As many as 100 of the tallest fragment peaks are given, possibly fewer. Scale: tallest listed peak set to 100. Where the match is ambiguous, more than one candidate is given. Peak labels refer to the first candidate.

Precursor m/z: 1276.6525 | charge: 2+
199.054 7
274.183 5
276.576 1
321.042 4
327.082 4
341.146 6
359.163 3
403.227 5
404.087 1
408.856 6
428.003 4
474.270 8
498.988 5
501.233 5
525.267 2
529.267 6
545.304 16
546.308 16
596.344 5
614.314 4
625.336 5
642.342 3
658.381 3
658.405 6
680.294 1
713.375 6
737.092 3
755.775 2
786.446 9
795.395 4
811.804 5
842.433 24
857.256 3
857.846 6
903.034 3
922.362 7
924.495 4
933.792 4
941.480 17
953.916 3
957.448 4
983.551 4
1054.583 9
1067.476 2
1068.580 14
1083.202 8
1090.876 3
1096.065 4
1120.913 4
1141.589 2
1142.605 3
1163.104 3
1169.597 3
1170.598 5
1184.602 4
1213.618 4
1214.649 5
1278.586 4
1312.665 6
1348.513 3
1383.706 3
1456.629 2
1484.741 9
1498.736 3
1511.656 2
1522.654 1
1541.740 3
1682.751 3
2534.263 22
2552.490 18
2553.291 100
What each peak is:
274.183: y2
403.227: y3
474.270: y4
545.304: y5
658.381: y6
786.446: y7
1068.580: y10
1312.665: y12
1383.706: y13
1498.736: y14
642.342: b7
713.375: b8
842.433: b9
941.480: b10
1054.583: b11
1169.597: b12
1484.741: b15
1541.740: b16
Peptide: IVSAAEAAEVLDAEDGPQQIAAEVR (99%)
Modified residues: none
Elemental formula: C108H178N30O41
Precursor mass error: +5.4 ppm
Intensity explained: 30%
Cleavages seen: 15 of 24
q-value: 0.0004

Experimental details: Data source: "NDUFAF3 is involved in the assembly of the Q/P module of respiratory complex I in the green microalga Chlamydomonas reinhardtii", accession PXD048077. Biological source: Chlamydomonas reinhardtii. Purified mitochondria lysed in DDM/Triton buffer; FLAG or Protein G (anti-TYKY) immunoprecipitation; eluates reduced, alkylated, trypsin digested; nanoElute 2 on Aurora C18 column, 70 min gradient, TIMS-TOF Pro 2, DDA. The sample: material: purified mitochondria; extract: immunoprecipitation eluate. The sample was digested using trypsin. Instrument of acquisition: Q Exactive.